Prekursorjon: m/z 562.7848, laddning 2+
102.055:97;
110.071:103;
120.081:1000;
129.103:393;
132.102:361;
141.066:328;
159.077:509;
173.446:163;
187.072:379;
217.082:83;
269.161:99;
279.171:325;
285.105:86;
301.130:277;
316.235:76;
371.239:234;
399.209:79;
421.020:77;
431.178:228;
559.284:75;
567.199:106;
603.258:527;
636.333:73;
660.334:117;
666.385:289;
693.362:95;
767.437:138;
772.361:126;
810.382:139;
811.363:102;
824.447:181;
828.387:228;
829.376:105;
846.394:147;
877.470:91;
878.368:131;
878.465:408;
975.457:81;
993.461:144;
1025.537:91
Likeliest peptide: GENGTGKTTFI
Match probability: 99%
Alternative assignments: none found
Monoisotopic mass: 1123.5510 Da; Precursor error: +3.6 ppm; Share of listed intensity explained: 48%; Backbone bonds with an ion: 6 of 10; Organism: Homo sapiens
Fragment matches:
- imm(E), 102.055
- imm(F), 120.081
- y1+, 132.102
- a2+, 159.077
- b2+, 187.072
- y2+, 279.171
- y6+, 666.385
- y7+, 767.437
- y8+, 824.447
- b9-H2O+, 828.387
- b9-NH3+, 829.376
- b9+, 846.394
- b10-H2O+, 975.457
- b10+, 993.461

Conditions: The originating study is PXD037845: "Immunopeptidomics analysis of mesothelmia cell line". The sample under study is from Homo sapiens. Protease: none. Instrument | Orbitrap Fusion.